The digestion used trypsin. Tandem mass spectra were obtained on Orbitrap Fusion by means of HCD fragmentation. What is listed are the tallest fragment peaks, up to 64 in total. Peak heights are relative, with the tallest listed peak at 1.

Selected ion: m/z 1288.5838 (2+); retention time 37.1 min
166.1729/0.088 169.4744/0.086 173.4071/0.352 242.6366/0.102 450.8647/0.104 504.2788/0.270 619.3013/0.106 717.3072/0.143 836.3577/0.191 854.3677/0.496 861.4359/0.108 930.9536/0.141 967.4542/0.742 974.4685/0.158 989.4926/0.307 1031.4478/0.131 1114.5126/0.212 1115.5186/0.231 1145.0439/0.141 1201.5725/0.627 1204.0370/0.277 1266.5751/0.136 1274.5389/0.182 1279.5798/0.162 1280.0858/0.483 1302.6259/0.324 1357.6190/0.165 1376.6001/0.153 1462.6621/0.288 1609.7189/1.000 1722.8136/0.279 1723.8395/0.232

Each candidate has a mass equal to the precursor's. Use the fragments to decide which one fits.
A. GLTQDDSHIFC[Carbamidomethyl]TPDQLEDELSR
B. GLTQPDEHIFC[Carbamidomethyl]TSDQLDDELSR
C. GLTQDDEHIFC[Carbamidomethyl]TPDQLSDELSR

Choice A (GLTQDDSHIFC[Carbamidomethyl]TPDQLEDELSR). The counts of b and y ions that match are 15 for A, 2 for B and 3 for C.

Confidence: 99%
Marked peaks: y4+ 504.28, y5+ 619.30, b7+ 717.31, b8-H2O+ 836.36, b8+ 854.37, y7+ 861.44, b9+ 967.45, y8+ 989.49, y17++ 1031.45, b10+ 1114.51, b10+ isotope 1115.52, y10+ 1201.57, b11+ 1274.54, precursor-H2O++ 1279.58, precursor-NH3++ 1280.09, y11+ 1302.63, y12+ 1462.66, y13+ 1609.72, y14+ 1722.81